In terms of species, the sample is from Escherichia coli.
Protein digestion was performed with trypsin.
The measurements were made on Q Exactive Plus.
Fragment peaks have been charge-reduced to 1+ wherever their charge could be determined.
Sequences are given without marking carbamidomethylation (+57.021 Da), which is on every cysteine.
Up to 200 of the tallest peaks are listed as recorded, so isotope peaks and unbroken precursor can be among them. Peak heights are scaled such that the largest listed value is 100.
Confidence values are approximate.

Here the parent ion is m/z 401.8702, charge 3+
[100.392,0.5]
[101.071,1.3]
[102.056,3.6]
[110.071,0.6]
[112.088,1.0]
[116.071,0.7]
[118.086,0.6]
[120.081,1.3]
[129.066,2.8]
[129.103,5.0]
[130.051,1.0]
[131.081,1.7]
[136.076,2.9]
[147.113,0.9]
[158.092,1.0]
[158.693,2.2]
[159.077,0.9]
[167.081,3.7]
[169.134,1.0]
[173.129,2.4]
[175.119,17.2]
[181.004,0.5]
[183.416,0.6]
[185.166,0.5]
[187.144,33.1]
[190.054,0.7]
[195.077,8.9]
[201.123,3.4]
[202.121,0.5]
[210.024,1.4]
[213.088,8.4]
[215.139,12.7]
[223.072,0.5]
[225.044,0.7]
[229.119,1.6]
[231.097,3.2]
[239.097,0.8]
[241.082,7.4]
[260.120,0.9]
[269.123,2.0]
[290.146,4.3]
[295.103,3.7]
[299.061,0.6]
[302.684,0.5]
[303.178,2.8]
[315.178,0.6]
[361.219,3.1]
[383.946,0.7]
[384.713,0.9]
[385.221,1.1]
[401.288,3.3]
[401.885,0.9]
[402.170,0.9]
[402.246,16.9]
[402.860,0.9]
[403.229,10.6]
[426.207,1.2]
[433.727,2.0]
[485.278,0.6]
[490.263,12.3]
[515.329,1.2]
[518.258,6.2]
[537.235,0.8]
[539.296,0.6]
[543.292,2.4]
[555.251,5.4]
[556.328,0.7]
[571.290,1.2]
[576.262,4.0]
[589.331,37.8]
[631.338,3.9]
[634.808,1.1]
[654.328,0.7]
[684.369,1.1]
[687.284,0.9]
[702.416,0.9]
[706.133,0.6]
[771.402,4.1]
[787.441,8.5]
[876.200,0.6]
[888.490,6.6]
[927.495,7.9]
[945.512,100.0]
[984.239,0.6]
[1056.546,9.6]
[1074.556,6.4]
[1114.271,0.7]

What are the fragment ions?
mz,ion
102.056,a1
112.088,immonium R-NH3
131.081,GT-CO internal
158.092,y1-NH3
159.077,GT internal
175.119,y1
201.123,LD-CO internal
202.121,y3 2+
229.119,LD internal
231.097,a2
241.082,b2-H2O
290.146,y2
315.178,GTR internal
385.221,y3-H2O
518.258,y4
555.251,b5-H2O
631.338,y5
787.441,y6
888.490,y7
927.495,y8-H2O
945.512,y8
1056.546,y9-H2O
1074.556,y9

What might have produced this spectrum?
EEGTRLDLDR
Est. probability: 99%